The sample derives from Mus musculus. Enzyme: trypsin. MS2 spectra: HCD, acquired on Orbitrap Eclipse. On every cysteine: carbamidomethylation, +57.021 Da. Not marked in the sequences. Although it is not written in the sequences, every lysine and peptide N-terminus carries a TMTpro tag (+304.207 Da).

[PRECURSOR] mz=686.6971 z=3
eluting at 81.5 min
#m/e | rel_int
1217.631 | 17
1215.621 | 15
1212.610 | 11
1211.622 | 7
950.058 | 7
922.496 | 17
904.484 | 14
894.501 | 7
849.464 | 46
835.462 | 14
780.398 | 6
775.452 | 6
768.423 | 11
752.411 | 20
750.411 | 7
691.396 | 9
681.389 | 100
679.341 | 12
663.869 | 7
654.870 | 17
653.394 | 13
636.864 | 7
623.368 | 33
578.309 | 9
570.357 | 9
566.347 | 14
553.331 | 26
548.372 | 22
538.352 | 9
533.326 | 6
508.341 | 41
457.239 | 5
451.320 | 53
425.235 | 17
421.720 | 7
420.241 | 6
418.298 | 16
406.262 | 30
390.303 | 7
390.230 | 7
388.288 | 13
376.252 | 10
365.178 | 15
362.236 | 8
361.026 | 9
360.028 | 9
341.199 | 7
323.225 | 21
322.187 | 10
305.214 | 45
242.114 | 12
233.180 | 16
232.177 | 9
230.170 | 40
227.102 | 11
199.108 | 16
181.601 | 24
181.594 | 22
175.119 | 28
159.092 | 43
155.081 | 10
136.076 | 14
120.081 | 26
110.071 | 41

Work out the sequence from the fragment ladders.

Neutral mass 2057.069 Da (precursor m/z 686.6971, 3+).

The y series is read from the C-terminus and starts from water plus a proton (19.018):
y1 451.320: +432.302 = K(+304.21)
y2 508.341: +57.021 = G
y3 623.368: +115.027 = D
y4 752.411: +129.043 = E
y5 849.464: +97.053 = P
Between the last y ion and the whole peptide (MH+): 1208.61 = an unassigned stretch

b ions read from the N-terminal end; the starting point is a proton (1.007):
b1 406.262: +405.255 = T with the terminal +304.21
b2 553.331: +147.069 = F
b3 681.389: +128.058 = Q
b5 835.462: +154.073 = a mass that would fit G + P
b6 922.496: +87.034 = S

Given the precursor mass, the b ion at 922.496 and the y ion at 849.464 break bonds that are 287.12 apart: a mass that would fit M + R, or T + W

Partial sequence: TFQ(154.073 Da)S(287.12 Da)PEDGK.

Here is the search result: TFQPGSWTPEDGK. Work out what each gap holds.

154.073 = PG (calculated 154.074)
287.12 = WT (calculated 287.127)
Its calculated mass is 2057.072 Da, and the precursor gives 2057.069.

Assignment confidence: 0.99
Marked peaks: 451.320 (y(1)); 508.341 (y(2)); 623.368 (y(3)); 752.411 (y(4)); 849.464 (y(5)); 425.235 (y(5)^2); 406.262 (b(1)); 553.331 (b(2)); 681.389 (b(3)); 835.462 (b(5)); 922.496 (b(6)); 904.484 (b(6)-H2O); 653.394 (a(3)); 894.501 (a(6)); 155.081 (int. PG); 199.108 (int. TP); 227.102 (int. PE); 242.114 (int. PGS); 120.081 (immonium F); 159.092 (immonium W); 305.214 (intact tag)